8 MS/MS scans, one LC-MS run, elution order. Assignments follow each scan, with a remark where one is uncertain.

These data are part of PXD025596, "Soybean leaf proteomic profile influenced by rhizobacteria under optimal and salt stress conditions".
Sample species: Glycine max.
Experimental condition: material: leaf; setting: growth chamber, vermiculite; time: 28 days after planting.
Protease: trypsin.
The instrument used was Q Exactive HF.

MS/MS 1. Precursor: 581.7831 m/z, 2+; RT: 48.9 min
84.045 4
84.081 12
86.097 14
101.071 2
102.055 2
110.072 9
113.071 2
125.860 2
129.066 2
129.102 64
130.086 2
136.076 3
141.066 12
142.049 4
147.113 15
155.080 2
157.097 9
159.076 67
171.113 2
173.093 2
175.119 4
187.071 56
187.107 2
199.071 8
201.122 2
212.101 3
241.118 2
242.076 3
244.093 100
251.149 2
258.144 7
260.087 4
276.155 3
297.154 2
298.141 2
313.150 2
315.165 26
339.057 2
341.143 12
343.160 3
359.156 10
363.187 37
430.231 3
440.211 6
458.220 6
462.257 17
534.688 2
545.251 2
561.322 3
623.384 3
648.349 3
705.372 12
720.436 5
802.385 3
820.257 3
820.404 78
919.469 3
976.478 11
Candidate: GDAVDDKVSEK
Confidence: uncertain, 60%
Also possible: GDVADDKVSEK [outside chance, 15%]
Matched peaks for the first candidate:
84.05  imm E-H2O
84.08  imm K-NH3
102.06  imm E
129.10  y1-H2O
130.09  y1-NH3
147.11  y1
159.08  internal DA-CO
171.11  internal AV
187.07  internal DA
187.11  internal VS
244.09  b3
258.14  y2-H2O
276.16  y2
315.17  a4
343.16  b4
359.16  internal DDK
363.19  y3
430.23  internal DKVS
458.22  internal VDDK
462.26  y4
705.37  y6
802.39  y7-H2O
820.40  y7
919.47  y8

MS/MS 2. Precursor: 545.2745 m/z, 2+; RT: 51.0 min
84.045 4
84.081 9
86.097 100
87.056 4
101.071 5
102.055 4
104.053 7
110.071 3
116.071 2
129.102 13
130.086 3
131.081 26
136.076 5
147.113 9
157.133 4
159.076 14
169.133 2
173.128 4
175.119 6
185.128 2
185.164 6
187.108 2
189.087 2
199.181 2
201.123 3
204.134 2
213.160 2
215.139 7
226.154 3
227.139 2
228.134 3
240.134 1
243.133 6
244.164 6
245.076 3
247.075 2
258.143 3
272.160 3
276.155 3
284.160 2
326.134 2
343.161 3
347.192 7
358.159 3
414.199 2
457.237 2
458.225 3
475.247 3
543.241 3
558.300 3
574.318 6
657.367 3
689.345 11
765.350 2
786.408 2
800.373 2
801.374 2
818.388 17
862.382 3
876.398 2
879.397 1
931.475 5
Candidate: SAIEDVQAEK
Confidence: secure, 99%
Also possible: nothing close
Matched peaks:
84.05  imm E-H2O
84.08  imm K-NH3
86.10  imm L/I
101.07  imm Q
102.06  imm E
129.10  y1-H2O
130.09  y1-NH3
131.08  a2
147.11  y1
157.13  internal AI-CO
159.08  b2
185.13  internal AI
215.14  internal IE-CO
228.13  internal VQ
243.13  internal IE
244.16  a3
245.08  internal ED
258.14  y2-H2O
272.16  b3
276.16  y2
343.16  internal DVQ
347.19  y3
358.16  internal IED
414.20  internal DVQA
457.24  y4-H2O
458.23  y4-NH3
475.25  y4
574.32  y5
689.35  y6
800.37  y7-H2O
818.39  y7
931.48  y8

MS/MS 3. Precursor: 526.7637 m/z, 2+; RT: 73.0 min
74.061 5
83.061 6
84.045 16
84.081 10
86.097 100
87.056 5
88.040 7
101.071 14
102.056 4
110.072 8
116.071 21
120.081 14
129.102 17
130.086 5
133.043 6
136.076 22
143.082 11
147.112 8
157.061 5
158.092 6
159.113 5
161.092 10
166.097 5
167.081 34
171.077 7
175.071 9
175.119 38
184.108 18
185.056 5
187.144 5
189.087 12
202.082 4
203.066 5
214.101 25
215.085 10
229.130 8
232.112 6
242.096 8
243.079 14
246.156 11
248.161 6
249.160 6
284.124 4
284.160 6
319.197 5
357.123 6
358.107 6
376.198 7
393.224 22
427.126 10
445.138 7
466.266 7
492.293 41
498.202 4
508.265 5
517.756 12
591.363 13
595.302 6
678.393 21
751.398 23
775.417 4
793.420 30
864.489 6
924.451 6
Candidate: QMDSVVFAR
Confidence: secure, 99%
Also possible: nothing close
Matched peaks:
84.05  imm Q-NH3
88.04  imm D
101.07  a1
120.08  imm F
158.09  y1-NH3
175.12  y1
229.13  y2-NH3
232.11  a2
242.10  b2-H2O
243.08  b2-NH3
246.16  y2
357.12  b3-H2O
358.11  b3-NH3
376.20  y3-NH3
393.22  y3
445.14  b4-NH3
492.29  y4
517.76  precursor-H2O^2
591.36  y5
678.39  y6
775.42  y7-H2O
793.42  y7

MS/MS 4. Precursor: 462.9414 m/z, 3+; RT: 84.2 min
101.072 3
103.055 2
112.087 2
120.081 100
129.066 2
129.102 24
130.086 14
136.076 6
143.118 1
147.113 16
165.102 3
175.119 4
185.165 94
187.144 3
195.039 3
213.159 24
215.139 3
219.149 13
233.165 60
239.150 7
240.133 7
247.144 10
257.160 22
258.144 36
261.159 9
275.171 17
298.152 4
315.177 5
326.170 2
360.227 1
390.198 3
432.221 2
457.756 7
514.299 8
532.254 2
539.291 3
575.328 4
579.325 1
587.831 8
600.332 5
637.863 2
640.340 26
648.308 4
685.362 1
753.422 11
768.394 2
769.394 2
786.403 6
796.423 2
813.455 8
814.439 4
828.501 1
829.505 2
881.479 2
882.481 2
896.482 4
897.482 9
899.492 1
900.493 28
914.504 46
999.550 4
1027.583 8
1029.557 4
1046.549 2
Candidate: IVFITGRPLDQK
Confidence: secure, 99%
Also possible: nothing close
Matched peaks:
101.07  imm Q
112.09  imm R-NH3
120.08  imm F
129.10  y1-H2O
130.09  y1-NH3
147.11  y1
185.17  a2
187.14  internal IT-CO
213.16  b2
215.14  internal IT
219.15  internal VF-CO
233.17  internal FI-CO
247.14  internal VF
257.16  y2-H2O
258.14  y2-NH3
261.16  internal FI
275.17  y2
315.18  internal TGR
326.17  internal PLD
360.23  b3
390.20  y3
457.76  y8^2
514.30  y9^2
587.83  y10^2
600.33  y5
796.42  y7-NH3
813.46  y7
897.48  y8-NH3
914.50  y8
1027.58  y9

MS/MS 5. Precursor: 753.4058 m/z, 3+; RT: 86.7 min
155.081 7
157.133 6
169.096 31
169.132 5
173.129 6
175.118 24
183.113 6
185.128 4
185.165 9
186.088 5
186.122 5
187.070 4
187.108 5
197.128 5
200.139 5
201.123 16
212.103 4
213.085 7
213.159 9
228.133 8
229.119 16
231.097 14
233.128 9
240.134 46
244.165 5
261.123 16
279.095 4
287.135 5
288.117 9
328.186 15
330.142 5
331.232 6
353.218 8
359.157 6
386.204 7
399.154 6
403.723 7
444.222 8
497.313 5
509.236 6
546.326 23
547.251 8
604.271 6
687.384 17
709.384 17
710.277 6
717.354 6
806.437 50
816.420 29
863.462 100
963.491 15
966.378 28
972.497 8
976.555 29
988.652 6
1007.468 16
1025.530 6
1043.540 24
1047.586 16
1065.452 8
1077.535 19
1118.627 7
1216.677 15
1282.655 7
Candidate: IKESVQTEGAPAALGPYSQAIK
Confidence: probable, 90%
Also possible: nothing close
Matched peaks:
240.13  internal APA
287.14  internal SQA
288.12  internal TEG
331.23  y3
353.22  b3-H2O
359.16  internal QTE
403.72  y7^2
546.33  y5
547.25  internal PYSQA
709.38  y6
806.44  y7
863.46  y8
972.50  b9
976.56  y9
1025.53  b10-H2O
1043.54  b10
1047.59  y10
1118.63  y11
1282.66  b13

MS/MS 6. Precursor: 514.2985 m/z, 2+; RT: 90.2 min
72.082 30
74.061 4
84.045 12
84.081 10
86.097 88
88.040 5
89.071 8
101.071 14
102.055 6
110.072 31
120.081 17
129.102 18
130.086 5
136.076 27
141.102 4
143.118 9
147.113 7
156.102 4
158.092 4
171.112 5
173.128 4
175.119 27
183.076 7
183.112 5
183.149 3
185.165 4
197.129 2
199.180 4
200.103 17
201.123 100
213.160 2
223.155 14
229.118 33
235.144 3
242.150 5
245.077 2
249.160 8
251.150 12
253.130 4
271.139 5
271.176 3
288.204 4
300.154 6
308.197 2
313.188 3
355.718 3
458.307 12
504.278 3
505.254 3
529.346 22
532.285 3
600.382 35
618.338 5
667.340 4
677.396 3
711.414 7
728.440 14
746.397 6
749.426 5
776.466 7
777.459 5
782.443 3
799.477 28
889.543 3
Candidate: DIAQAAGLLR
Confidence: secure, 99%
Also possible: nothing close
Matched peaks:
84.05  imm Q-NH3
86.10  imm L/I
88.04  a1
101.07  imm Q
143.12  internal GL-CO
158.09  y1-NH3
171.11  internal GL
175.12  y1
200.10  internal AQ
201.12  a2
229.12  b2
242.15  internal AGL
271.14  internal AQA
271.18  y2-NH3
288.20  y2
300.15  b3
313.19  internal IAQ
458.31  y4
529.35  y5
600.38  y6
711.41  y7-NH3
728.44  y7
782.44  y8-NH3
799.48  y8

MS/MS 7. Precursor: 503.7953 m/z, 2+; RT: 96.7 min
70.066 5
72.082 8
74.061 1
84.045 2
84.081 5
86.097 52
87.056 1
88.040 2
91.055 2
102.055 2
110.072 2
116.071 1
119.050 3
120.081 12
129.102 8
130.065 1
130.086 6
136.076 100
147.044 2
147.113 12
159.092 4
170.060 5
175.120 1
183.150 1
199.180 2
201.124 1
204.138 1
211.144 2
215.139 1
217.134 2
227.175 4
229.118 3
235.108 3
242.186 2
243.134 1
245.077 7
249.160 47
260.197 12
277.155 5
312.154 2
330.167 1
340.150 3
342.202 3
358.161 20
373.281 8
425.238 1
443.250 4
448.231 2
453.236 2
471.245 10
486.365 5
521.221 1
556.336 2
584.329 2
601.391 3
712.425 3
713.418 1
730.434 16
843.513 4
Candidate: YIEDILLK
Confidence: secure, 99%
Also possible: nothing close
Matched peaks:
84.05  imm E-H2O
84.08  imm K-NH3
86.10  imm L/I
88.04  imm D
102.06  imm E
129.10  y1-H2O
130.09  y1-NH3
136.08  imm Y
147.11  y1
199.18  internal IL-CO
201.12  internal DI-CO
215.14  internal IE-CO
227.18  internal IL
229.12  internal DI
242.19  y2-H2O
243.13  internal IE
245.08  internal ED
249.16  a2
260.20  y2
277.16  b2
340.15  internal IED-H2O
342.20  internal DIL
358.16  internal IED
373.28  y3
471.25  internal IEDI
486.37  y4
521.22  b4
601.39  y5
712.43  y6-H2O
730.43  y6
843.51  y7

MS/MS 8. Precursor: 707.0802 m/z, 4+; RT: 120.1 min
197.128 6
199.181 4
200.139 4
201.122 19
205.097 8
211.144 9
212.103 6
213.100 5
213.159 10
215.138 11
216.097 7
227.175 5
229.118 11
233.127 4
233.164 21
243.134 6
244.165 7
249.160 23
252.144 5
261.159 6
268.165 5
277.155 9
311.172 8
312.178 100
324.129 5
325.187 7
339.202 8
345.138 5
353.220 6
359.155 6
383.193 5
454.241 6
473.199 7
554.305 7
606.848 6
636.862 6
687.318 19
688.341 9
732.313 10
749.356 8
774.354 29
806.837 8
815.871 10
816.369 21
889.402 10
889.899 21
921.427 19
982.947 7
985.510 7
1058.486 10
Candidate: YLNTQELWFDQTLDHFSPYDHR
Confidence: probable, 90%
Also possible: nothing close
Matched peaks:
197.13  internal TL-H2O
201.12  internal LD-CO
205.10  y3-H2O^2
215.14  internal TL
216.10  internal NT
229.12  internal LD
243.13  internal EL
249.16  a2
277.16  b2
312.18  y2
359.16  internal TQE
473.20  internal NTQE
687.32  y5
732.31  b6-NH3
749.36  b6
774.35  y6
815.87  y13^2
889.40  y14^2
889.90  y14^2 isotope
921.43  y7
1058.49  y8